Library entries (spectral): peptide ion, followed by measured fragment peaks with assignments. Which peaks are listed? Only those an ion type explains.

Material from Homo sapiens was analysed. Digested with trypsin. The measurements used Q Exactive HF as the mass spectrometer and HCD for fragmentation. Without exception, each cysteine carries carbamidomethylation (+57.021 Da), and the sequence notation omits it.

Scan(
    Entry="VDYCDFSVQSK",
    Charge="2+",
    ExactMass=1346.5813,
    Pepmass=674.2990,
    data=[(120.082, 21, "imm F"), (129.102, 199, "y1-H2O"), (133.043, 123, "imm C(cam)"), (136.076, 1000, "imm Y"), (147.114, 30, "y1"), (187.107, 202, "a2"), (215.103, 255, "b2"), (216.100, 21, "internal QS"), (234.145, 184, "y2"), (263.103, 23, "internal DF"), (276.062, 64, "internal CD"), (324.100, 42, "internal YC"), (344.193, 94, "y3-H2O"), (345.177, 117, "y3-NH3"), (362.203, 201, "y3"), (378.167, 25, "b3"), (439.127, 114, "internal DYC"), (461.269, 93, "y4"), (485.723, 44, "y8++"), (510.163, 25, "internal CDFS"), (548.305, 217, "y5"), (695.367, 186, "y6"), (810.399, 384, "y7"), (953.405, 28, "y8-NH3"), (970.430, 341, "y8"), (1133.500, 143, "y9"), (1248.521, 111, "y10")]
)
How sure: near certain

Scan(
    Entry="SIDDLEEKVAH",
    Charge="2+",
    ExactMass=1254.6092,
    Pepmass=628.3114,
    data=[(102.055, 70, "imm E"), (110.072, 186, "imm H"), (156.077, 292, "y1"), (173.128, 1000, "a2"), (201.123, 268, "b2"), (203.066, 32, "internal DD-CO"), (209.103, 36, "y2-H2O"), (215.139, 37, "internal LE-CO"), (227.113, 120, "y2"), (229.118, 33, "internal ID"), (231.061, 89, "internal DD"), (243.133, 47, "internal LE"), (259.092, 26, "internal EE"), (316.150, 70, "b3"), (326.181, 48, "y3"), (344.144, 96, "internal IDD"), (413.165, 28, "b4-H2O"), (431.176, 82, "b4"), (454.278, 55, "y4"), (473.186, 62, "internal DDLE"), (519.243, 33, "y9-H2O++"), (528.254, 83, "y9++"), (565.312, 30, "y5-H2O"), (583.322, 64, "y5"), (694.350, 30, "y6-H2O"), (712.364, 107, "y6"), (825.446, 53, "y7"), (940.476, 59, "y8"), (1037.486, 48, "y9-H2O"), (1055.502, 161, "y9")]
)
How sure: near certain